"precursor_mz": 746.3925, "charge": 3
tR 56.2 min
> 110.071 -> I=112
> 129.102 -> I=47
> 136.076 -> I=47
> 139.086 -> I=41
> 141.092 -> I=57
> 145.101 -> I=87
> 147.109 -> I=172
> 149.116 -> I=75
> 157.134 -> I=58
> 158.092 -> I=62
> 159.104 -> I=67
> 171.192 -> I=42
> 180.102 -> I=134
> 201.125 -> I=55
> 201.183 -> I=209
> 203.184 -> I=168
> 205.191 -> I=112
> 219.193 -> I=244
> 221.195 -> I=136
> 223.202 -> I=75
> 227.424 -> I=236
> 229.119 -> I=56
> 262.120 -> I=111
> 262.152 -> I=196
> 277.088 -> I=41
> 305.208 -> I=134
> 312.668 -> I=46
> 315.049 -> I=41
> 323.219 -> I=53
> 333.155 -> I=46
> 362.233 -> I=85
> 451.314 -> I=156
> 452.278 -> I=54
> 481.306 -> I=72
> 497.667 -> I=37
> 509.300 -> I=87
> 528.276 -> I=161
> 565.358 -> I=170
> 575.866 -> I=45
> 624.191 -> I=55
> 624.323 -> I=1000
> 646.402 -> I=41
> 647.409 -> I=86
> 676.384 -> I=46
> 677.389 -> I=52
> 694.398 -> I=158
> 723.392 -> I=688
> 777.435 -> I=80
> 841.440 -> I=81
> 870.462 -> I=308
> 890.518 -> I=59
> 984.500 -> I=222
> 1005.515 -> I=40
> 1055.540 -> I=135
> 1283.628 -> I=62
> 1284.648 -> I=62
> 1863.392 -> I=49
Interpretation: [+304.2054]-GFDVFNALDLM[+15.9949]ENK[+304.2054]
Estimated confidence: very high, 99%
Other possibilities: none found
Calculated monoisotopic mass: 2236.1659 Da
Precursor mass error: -4.6 ppm
Intensity explained: 52%
Bonds covered: 11 of 13
Observed mass: 2236.156 Da
Order taken from the database: L8-L10
Annotation: [(624.323, "b3"), (723.392, "b4"), (870.462, "b5"), (984.500, "b6"), (565.358, "y2"), (694.398, "y3"), (451.314, "y1"), (1055.540, "b7"), (305.208, "cleaved tag"), (262.120, "int(FN)"), (509.300, "b2"), (362.233, "b1"), (841.440, "y4"), (777.435, "y4-CH4SO"), (481.306, "a2"), (890.518, "y5-CH4SO"), (229.119, "int(LD)"), (676.384, "y3-H2O"), (333.155, "int(FNA)")]

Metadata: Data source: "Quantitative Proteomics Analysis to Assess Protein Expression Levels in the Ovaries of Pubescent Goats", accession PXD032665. Biological source: Capra hircus. The peptides result from digestion with trypsin. MS instrument: Q Exactive HF.